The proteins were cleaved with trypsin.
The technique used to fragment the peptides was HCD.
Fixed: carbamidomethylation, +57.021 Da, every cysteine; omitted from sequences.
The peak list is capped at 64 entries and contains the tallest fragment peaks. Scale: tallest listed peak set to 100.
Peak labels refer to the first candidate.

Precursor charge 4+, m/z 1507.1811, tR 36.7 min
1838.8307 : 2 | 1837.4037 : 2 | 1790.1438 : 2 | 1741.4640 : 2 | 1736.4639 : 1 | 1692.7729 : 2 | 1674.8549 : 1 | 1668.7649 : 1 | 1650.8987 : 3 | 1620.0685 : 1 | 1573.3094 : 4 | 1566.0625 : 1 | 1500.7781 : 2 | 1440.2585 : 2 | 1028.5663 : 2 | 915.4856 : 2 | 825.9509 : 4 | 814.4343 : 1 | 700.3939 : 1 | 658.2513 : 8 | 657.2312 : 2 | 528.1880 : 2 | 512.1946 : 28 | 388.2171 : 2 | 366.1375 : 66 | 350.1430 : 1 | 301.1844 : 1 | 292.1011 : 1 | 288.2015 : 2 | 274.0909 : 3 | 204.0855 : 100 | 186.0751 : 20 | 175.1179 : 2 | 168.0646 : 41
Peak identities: 175.1179 y1; 288.2015 y2; 700.3939 y6; 814.4343 y7; 915.4856 y8; 1028.5663 y9; 1650.8987 y15; 825.9509 y15^2+; 168.0646 HexNAc-2H2O oxonium; 186.0751 HexNAc-H2O oxonium; 204.0855 HexNAc oxonium; 274.0909 NeuAc-H2O oxonium; 292.1011 NeuAc oxonium; 366.1375 HexHexNAc oxonium; 512.1946 HexHexNAcFuc oxonium; 528.1880 Hex2HexNAc oxonium; 657.2312 HexHexNAcNeuAc oxonium; 1573.3094 Y1+Fuc^2+; 1674.8549 Y2+Fuc^2+
Peptide candidates: {"RSNYTPITNVPPEVTVLTNSPVELR with an N-glycan of about 3227 Da, composition not settled, taking the precursor as the M+2 isotope peak": "90%"}